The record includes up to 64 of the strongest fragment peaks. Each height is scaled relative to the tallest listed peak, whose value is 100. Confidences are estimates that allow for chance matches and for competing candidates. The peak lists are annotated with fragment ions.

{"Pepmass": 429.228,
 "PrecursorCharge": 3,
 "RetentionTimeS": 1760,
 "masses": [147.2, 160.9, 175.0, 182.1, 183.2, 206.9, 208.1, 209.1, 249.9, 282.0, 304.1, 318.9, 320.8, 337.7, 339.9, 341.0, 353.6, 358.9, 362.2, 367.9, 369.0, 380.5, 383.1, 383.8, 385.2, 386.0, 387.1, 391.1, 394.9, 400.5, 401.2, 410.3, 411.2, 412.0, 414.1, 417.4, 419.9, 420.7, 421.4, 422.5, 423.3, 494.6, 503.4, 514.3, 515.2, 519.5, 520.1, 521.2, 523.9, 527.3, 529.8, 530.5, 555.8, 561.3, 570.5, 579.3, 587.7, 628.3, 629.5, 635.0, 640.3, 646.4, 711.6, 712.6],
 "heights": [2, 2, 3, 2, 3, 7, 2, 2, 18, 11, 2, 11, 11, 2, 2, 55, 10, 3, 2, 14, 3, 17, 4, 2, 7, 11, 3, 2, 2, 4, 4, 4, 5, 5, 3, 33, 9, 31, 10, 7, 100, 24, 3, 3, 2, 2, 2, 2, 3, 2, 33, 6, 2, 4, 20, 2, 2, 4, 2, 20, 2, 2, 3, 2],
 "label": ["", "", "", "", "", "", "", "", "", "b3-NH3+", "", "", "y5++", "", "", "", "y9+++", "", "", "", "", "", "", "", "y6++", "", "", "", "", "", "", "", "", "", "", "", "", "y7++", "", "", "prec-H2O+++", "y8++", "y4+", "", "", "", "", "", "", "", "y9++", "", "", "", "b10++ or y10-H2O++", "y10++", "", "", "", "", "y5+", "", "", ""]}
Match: QVAFAEHAREK
P(correct): 0.99
Molecular formula: C56H88N18O17
Bonds covered: 7 of 10
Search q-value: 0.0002
Protein: Chaperonin GroEL (groEL, A0A1E7YW66)
Location: 5-15
Species: Acidithiobacillus caldus
Neutral mass: 1284.662 Da

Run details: The biological material was derived from Acidithiobacillus caldus. Conditions of this sample: strain: DSM 8584; genome: GCF_000175575.2; setting: axenic continuous culture, 38 °C; medium: Mackintosh basal salt medium with 5 mM potassium tetrathionate, pH 2.0. The protease here was trypsin. The spectra come from LTQ Orbitrap Elite, and fragmentation was by CID. Low-resolution MS/MS; allow 0.5 m/z on fragment masses.